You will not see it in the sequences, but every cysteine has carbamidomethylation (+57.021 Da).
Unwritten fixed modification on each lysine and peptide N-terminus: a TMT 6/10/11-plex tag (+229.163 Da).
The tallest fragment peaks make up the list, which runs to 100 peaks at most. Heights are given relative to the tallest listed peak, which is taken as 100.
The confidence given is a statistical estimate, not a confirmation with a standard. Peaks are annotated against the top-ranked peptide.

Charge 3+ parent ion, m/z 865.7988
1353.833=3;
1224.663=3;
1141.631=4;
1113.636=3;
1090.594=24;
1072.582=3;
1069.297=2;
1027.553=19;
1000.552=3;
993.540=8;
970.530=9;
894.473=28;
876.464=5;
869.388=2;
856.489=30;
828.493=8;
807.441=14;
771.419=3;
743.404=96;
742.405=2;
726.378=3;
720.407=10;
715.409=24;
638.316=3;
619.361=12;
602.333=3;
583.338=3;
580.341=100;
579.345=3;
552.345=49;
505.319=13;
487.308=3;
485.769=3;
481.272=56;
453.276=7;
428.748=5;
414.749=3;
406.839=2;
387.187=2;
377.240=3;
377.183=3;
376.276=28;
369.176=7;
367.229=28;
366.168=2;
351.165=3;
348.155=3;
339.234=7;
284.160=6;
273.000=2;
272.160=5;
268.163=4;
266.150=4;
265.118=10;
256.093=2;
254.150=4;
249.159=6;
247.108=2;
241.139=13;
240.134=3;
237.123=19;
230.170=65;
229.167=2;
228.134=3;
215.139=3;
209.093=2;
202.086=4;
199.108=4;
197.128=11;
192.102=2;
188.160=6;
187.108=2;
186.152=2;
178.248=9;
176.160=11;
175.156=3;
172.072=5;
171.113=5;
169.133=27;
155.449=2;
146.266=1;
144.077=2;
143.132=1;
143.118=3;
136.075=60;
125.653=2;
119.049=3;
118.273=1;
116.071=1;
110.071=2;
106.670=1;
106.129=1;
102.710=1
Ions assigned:
y1+: 376.276
y2+: 505.319
y3+: 619.361
y4+: 720.407
y5+: 807.441
y6+: 894.473
y7+: 993.540
y8+: 1090.594
b1+: 367.229
b2+: 481.272
b2++: 241.139
b3+: 580.341
b4+: 743.404
b5+: 856.489
b5++: 428.748
b6+: 970.530
b6++: 485.769
b7+: 1027.553
y2-H2O+: 487.308
y3-NH3+: 602.333
y6-H2O+: 876.464
y8-H2O+: 1072.582
b4-NH3+: 726.378
b9-NH3+: 1224.663
a1+: 339.234
a2+: 453.276
a3+: 552.345
a4+: 715.409
a5+: 828.493
int GI-CO: 143.118
int NG-CO: 144.077
int PV-CO: 169.133
int GI: 171.113
int NG: 172.072
int VS: 187.108
int PV: 197.128
int TP: 199.108
int IT: 215.139
int IN: 228.134
int TY-CO: 237.123
int TY-H2O: 247.108
int GIT-H2O: 254.150
int TY: 265.118
int PVS-H2O: 266.150
int GIT: 272.160
int PVS: 284.160
int TYT-H2O: 348.155
int TYT: 366.168
int NVY: 377.183
imm H: 110.071
imm Y: 136.075
whole tag: 230.170
Match: HNVYINGITYTPVSSTNEK - 99%
Modified residues: only the fixed ones
Formula: C110[13C]8H185N27[15N]2O36
Mass error: -0.0 ppm
Backbone bonds with an ion: 15 of 18
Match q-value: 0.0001
Protein's organism: Homo sapiens
Neutral mass: 2594.375 Da
Residues whose order the peaks leave open: I8-T11

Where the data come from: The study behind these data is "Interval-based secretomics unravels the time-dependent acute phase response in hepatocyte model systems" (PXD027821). The origin of the sample is Homo sapiens. The sample: material: secretome (cell culture supernatant). Digestion enzyme: trypsin. What were the spectra measured on? Q Exactive.